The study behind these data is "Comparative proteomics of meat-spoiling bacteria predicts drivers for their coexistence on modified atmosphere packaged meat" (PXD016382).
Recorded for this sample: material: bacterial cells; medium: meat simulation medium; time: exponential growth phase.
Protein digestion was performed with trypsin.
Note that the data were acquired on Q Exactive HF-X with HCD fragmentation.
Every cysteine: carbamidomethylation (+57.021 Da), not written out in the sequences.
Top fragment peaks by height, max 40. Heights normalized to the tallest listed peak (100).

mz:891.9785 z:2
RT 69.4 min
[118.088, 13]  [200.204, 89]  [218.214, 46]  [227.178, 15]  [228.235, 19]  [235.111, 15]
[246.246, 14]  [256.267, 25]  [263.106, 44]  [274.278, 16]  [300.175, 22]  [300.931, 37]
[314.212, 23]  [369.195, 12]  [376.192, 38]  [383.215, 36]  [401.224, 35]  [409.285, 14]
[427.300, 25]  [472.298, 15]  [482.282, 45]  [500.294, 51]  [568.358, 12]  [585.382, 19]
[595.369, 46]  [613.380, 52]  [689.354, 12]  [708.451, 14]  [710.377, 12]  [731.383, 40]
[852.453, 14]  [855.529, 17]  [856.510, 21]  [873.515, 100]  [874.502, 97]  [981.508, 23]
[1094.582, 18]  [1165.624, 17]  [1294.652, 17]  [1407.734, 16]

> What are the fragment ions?
710.377 [y6], 852.453 [y8 +AA], 981.508 [y9 +E], 1094.582 [y10 +L], 1165.624 [y11 +A], 1294.652 [y12 +E], 1407.734 [y13 +I], 263.106 [b2 +DF], 376.192 [b3 +I], 689.354 [b6 +IEA], 235.111 [a2]

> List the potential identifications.
* DFIIEALEAALESAYK (very strong)

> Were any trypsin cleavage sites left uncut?
No site was missed.

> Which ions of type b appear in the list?
b2, b3 and b6.

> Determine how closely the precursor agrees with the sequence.
theoretical_mz=891.9616; error=+18.9 ppm.

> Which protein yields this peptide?
Transcription termination/antitermination protein NusA (nusA, A0A1D2LU93, Brochothrix thermosphacta), residues 21 to 36.